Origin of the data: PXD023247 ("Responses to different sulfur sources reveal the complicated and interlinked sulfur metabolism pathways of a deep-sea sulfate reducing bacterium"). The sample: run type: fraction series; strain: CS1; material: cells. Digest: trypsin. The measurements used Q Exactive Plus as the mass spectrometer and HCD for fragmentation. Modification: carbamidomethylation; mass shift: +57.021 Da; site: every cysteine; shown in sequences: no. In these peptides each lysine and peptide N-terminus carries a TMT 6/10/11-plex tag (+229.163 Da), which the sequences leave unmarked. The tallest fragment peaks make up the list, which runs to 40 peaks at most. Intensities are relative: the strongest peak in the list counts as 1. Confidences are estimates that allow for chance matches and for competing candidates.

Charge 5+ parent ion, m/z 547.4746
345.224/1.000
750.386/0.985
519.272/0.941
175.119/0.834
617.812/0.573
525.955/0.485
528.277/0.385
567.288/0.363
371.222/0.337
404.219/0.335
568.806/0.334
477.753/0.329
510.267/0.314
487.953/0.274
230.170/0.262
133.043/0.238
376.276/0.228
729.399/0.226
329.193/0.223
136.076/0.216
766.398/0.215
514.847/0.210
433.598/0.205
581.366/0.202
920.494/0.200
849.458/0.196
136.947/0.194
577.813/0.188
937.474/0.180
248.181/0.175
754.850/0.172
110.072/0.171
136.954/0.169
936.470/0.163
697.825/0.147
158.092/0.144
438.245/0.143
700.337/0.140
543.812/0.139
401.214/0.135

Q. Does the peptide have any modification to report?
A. No modification to report.

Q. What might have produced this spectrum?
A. NPHTQFTVAGGCTNYDALRPER
Assignment confidence: secure
Alternatives: -

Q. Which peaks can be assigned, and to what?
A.
110.072	immonium H
133.043	immonium C(cam)
136.076	immonium Y
158.092	y1-NH3
175.119	y1
230.170	intact tag
371.222	y6^2
401.214	y3
404.219	b5^2
477.753	b6^2
510.267	y8^2
519.272	b7-H2O^2
528.277	b7^2
567.288	y9^2
568.806	b8-H2O^2
577.813	b8^2
617.812	y10^2
697.825	y11^2
754.850	y13^2
937.474	b6-NH3
Probably co-isolated: YLEDVAR, 2+, precursor 547.81. Ions: y3 345.224, b4 750.386, b5 849.458, b6 920.494